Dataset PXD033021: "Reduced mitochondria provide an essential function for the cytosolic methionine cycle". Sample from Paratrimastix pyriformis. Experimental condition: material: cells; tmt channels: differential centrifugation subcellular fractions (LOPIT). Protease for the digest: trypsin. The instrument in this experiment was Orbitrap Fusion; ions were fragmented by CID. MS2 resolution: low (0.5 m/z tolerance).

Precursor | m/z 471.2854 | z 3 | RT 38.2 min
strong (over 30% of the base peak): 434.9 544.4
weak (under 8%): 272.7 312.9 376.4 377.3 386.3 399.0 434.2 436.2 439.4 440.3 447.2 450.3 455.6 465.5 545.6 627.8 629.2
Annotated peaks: 434.9 [b(6)^2+]; 544.4 [y(3)]; 545.6 [y(3) isotope]; 376.4 [y(1)]; 465.5 [precursor-H2O^3+]; 386.3 [b(1)]
Likeliest peptide: [+229.1629]-RAPQADPAK[+229.1629]
P(correct): 0.99
Not ruled out: none close
Calculated mass: 1410.8349 Da | Error: -0.4 ppm | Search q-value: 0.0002 | Precursor neutral mass: 1410.834 Da